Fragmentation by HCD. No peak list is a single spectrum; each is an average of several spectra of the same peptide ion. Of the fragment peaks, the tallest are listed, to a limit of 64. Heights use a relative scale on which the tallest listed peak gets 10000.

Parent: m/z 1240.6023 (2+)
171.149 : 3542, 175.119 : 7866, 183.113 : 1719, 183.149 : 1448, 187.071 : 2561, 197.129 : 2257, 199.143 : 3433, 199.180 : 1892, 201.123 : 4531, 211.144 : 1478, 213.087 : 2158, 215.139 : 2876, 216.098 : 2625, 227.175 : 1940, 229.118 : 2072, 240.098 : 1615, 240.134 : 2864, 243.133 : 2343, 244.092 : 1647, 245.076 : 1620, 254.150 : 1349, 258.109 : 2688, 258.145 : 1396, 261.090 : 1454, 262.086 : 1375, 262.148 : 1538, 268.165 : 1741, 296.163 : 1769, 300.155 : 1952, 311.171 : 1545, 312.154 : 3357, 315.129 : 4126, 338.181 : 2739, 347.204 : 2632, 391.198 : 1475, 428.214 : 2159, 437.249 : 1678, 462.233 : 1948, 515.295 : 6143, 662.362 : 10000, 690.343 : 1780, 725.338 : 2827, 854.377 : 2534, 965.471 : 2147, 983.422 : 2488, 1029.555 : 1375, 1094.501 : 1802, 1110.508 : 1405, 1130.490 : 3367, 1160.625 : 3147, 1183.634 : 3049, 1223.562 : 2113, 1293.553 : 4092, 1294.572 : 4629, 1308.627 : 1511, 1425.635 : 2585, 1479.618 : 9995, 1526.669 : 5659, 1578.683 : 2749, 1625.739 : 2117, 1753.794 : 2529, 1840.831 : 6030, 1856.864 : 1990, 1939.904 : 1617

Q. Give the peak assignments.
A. 175.119 (y1 +R), 262.148 (y2 +S), 515.295 (y5 +PGV), 662.362 (y6 +F), 965.471 (y9 +STD), 1094.501 (y10 +E), 1223.562 (y11 +E), 1294.572 (y12 +A), 1425.635 (y13 +M), 1526.669 (y14 +T), 1625.739 (y15 +V), 1753.794 (y17 +GA), 1840.831 (y18 +S), 1939.904 (y19 +V), 227.175 (b2 +IL), 199.180 (a2), 216.098 (SGA internal), 254.150 (PGV internal), 300.155 (LGE internal), 315.129 (GEQ internal), 428.214 (LGEQ internal)

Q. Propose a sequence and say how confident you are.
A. ILGEQVSGAVTMAEESTDFPGVSR (99%)

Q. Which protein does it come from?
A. 1,4-alpha-glucan branching enzyme GlgB (glgB, P07762), residues 445 to 468.

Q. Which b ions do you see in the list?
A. b2.

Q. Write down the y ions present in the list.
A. y1, y2, y5, y6, y9, y10, y11, y12, y13, y14, y15, y17, y18 and y19.